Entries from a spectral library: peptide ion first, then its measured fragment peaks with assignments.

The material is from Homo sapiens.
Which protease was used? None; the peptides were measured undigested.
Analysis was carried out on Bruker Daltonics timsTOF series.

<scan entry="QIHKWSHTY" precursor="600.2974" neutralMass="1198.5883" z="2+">
<productMz>266.157 283.123 298.183 333.201 339.165 361.194 362.177 379.225 393.167 402.174 411.180 427.234 436.722 450.236 450.728 459.736 487.743 489.202 496.267 500.258 507.220 532.255 539.266 547.250 574.284 582.284 591.289 591.785 597.336 623.307 633.319 657.360 658.323 675.280 676.327 693.294 727.390 763.378 764.396 777.376 794.379 804.383 820.423 821.388 839.348 852.287 886.415 899.440 917.461 919.447 940.431 944.455 958.450 972.506 981.518 983.486 1000.500 1018.489 1035.549 1047.513 1138.569 1145.550 1164.548 2303.117</productMz>
<intensity>9 9 4 5 4 5 25 10 7 4 8 4 10 6 13 5 7 5 8 6 16 5 9 5 6 26 37 88 5 4 4 5 9 25 14 25 4 4 8 11 4 7 8 38 6 4 4 16 7 5 23 10 89 11 13 19 48 32 9 5 9 11 100 7</intensity>
<label>"internal HK" "y2" "" "" "" "b3-H2O" "b3-NH3" "" "internal WSH-H2O" "y3-H2O" "internal WSH" "" "" "b7-H2O(2+)" "b7-NH3(2+)" "" "" "y4-H2O" "" "" "y4" "" "internal HKWS" "" "" "" "precursor-H2O(2+)" "precursor-NH3(2+)" "" "" "" "" "" "y5-H2O" "b5-NH3" "y5" "" "b6-NH3" "" "" "" "y6-NH3" "" "y6" "" "" "" "b7-H2O" "b7" "" "y7-H2O" "" "y7" "" "" "" "b8-H2O" "b8" "" "" "" "" "" ""</label>
</scan>
ID confidence: near certain

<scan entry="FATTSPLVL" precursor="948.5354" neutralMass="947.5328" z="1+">
<productMz>231.167 298.168 310.207 318.156 344.178 357.170 369.242 371.227 385.179 397.240 399.220 403.192 408.196 419.198 429.288 436.243 438.231 441.304 454.203 462.252 463.211 470.279 472.219 480.259 482.292 490.224 498.251 508.233 512.279 516.254 518.279 526.270 528.330 532.299 544.297 551.314 569.284 571.294 576.297 581.328 587.328 599.334 611.358 615.340 619.329 629.346 650.289 664.342 671.371 673.358 682.342 690.379 698.380 700.358 712.409 718.368 728.395 772.417 781.420 789.441 799.427 817.439 912.509 950.502</productMz>
<intensity>9 20 24 15 9 8 12 7 12 25 12 12 10 12 8 9 13 100 18 15 10 18 37 16 9 38 12 9 8 10 8 8 24 12 12 8 22 13 15 11 23 27 12 15 13 16 10 8 10 12 32 12 22 31 10 61 14 13 22 21 44 29 13 27</intensity>
<label>"y2" "internal SPL" "internal PLV" "" "" "" "" "" "" "internal SPLV" "internal TSPL" "b4-H2O" "" "" "" "" "" "y4" "" "" "" "" "" "" "" "b5-H2O" "" "b5" "" "" "" "" "y5" "" "" "" "" "" "" "" "" "" "y6-H2O" "" "" "" "" "" "" "" "" "a7" "" "b7-H2O" "y7-H2O" "b7" "" "" "" "a8" "b8-H2O" "b8" "" ""</label>
</scan>
ID confidence: near certain

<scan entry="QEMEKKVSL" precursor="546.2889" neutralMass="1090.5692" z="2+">
<productMz>258.119 317.174 394.231 399.227 409.187 414.719 431.226 446.289 452.241 456.290 458.227 460.157 484.239 491.262 492.752 508.430 514.286 537.279 537.774 560.544 574.381 601.332 607.288 608.236 616.348 628.272 661.244 666.337 687.396 703.353 703.436 705.348 707.806 727.394 736.340 737.343 747.382 756.356 758.420 773.334 781.328 827.424 834.462 845.419 846.434 849.435 855.413 856.417 863.394 872.527 873.443 885.548 889.530 891.555 927.434 943.425 944.401 961.457 963.514 965.601 973.462 1029.560 1055.544 1093.555</productMz>
<intensity>10 8 9 12 15 11 14 23 13 8 17 8 8 15 12 9 11 77 100 10 44 10 8 8 12 8 8 8 12 9 15 10 10 10 8 9 8 17 30 8 15 9 64 8 9 13 8 28 12 8 20 13 30 10 10 38 21 16 9 8 8 23 34 28</intensity>
<label>"" "" "" "" "" "" "" "y4" "" "" "" "" "" "" "" "" "" "precursor-H2O(2+)" "precursor-NH3(2+)" "" "y5" "" "" "" "" "b5-H2O" "" "" "" "" "y6" "" "" "" "" "" "" "b6-H2O" "" "" "" "" "y7" "" "" "" "b7-H2O" "b7-NH3" "" "" "b7" "" "" "" "" "b8-NH3" "" "" "y8" "" "" "" "" ""</label>
</scan>
ID confidence: near certain

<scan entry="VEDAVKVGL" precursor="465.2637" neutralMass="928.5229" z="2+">
<productMz>298.095 316.107 327.234 328.178 355.233 357.190 370.277 387.179 398.272 399.216 400.735 414.229 415.179 416.280 427.217 443.228 455.288 471.261 481.242 485.311 486.244 488.273 495.289 497.305 513.300 514.293 515.350 543.272 549.300 553.264 560.282 567.310 570.319 583.356 584.335 586.385 588.336 601.362 602.358 605.320 612.336 614.338 624.334 637.344 642.339 652.330 683.383 695.419 697.418 699.363 701.413 708.388 714.446 720.356 741.428 793.349 795.416 798.413 799.444 812.448 830.457 871.371 963.454 1033.468</productMz>
<intensity>4 4 3 5 5 4 4 5 6 5 3 12 8 29 4 3 6 10 4 7 3 10 8 9 48 4 29 8 4 5 4 5 11 4 19 35 3 21 6 5 5 5 12 5 30 3 12 7 6 15 100 5 32 6 4 5 4 4 8 15 63 5 9 4</intensity>
<label>"internal EDA-H2O" "internal EDA" "internal VKV" "" "" "" "" "a4" "y4-H2O" "" "" "internal DAVK" "b4" "y4" "" "" "" "" "" "" "" "" "" "" "" "" "y5" "" "" "" "" "" "" "" "" "y6" "" "" "" "" "" "a6" "b6-H2O" "" "b6" "" "" "" "" "" "y7" "" "" "" "" "" "" "" "" "y8-H2O" "y8" "" "" ""</label>
</scan>
ID confidence: near certain

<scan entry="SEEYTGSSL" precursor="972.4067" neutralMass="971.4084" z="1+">
<productMz>253.116 315.127 346.119 362.187 387.132 395.157 412.147 427.162 428.205 430.196 446.212 447.175 464.229 468.165 481.186 491.172 494.219 509.180 528.222 547.270 548.190 556.246 564.244 566.193 573.226 577.273 583.243 584.234 591.219 592.219 596.210 610.231 613.221 622.222 627.288 649.223 653.233 664.277 667.251 690.254 691.260 700.253 702.305 708.285 709.266 718.260 719.261 726.292 736.275 738.322 754.291 756.299 805.297 823.308 831.347 841.311 873.426 885.336 889.372 901.353 936.410 937.360 954.419 955.410</productMz>
<intensity>16 35 59 23 16 18 25 18 24 18 56 31 99 15 48 26 22 30 14 16 19 14 33 38 29 21 36 19 33 59 31 69 15 50 58 26 15 14 67 22 37 16 15 81 27 15 53 18 77 44 51 71 41 68 18 24 15 27 15 23 45 17 24 100</intensity>
<label>"" "" "b3" "" "" "" "" "" "" "" "y5-H2O" "" "y5" "" "a4" "b4-H2O" "" "b4" "" "" "" "" "" "" "" "" "" "" "" "b5-H2O" "" "b5" "" "" "y6" "" "" "" "b6" "" "" "" "" "" "" "" "" "a7" "b7-H2O" "y7-H2O" "b7" "" "" "b8-H2O" "" "b8" "" "" "" "" "" "" "" ""</label>
</scan>
ID confidence: near certain